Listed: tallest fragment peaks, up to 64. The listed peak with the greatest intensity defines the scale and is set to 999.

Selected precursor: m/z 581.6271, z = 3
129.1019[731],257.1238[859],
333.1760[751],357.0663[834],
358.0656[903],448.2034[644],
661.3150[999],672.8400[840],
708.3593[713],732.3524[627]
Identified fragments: 333.18: y_3 +GEK; 448.20: y_4 +N(deam); 661.32: y_7 +GGV; 732.35: y_8 +A; 672.84: y_14++; 708.36: y_15++ +A; 257.12: b_3 +GAQ; 129.10: y_1-H2O
Match: GAQAAADKINAAGGVN(deam)GEK, probability 90%
PTMs: deamidation on N16; Calculated mass: 1741.8595 Da; Precursor mass error: -0.0 ppm; Backbone bonds with an ion: 7 of 18; Observed mass: 1741.859 Da; Residues whose order the peaks leave open: G1-Q3, A6-A11, G13-V15, G17-K19

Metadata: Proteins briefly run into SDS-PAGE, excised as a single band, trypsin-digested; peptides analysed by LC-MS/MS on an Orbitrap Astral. Experimental condition: material: biological traces on historical clothing; extract: SDS-PAGE single band, trypsin digest. Enzyme: trypsin. Note that the instrument was Orbitrap Astral.